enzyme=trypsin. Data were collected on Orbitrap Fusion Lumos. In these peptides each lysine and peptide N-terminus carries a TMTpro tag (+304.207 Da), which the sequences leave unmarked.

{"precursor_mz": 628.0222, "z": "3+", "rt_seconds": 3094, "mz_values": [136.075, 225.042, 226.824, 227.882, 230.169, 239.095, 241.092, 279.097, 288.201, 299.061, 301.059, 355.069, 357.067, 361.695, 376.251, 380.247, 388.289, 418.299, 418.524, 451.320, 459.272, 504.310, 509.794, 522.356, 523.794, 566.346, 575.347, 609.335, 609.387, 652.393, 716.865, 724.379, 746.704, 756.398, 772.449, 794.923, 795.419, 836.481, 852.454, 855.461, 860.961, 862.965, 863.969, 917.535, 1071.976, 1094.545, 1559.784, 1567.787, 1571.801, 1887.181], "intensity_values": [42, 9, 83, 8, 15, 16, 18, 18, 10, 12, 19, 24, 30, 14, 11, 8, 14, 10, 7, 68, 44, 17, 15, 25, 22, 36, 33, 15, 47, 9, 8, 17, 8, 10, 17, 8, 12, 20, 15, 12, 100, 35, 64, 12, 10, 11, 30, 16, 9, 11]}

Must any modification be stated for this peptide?
No, there is none to report.

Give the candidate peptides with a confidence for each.
1. LDRLDEPSSNK: near certain

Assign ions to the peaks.
y(1) (451.320) | y(3) (652.393) | y(5) (836.481) | b(1) (418.299) | b(5) (917.535) | b(5)++ (459.272) | b(6)++ (523.794) | y(10)-NH3++ (724.379)

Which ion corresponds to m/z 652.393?
What appears at m/z 652.393 is y(3), namely the last 3 residues (SNK), charge 1+.

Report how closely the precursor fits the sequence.
Taking 628.0224 as the calculated m/z, the error equals -0.3 ppm.

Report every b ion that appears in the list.
b1, b5 and b6.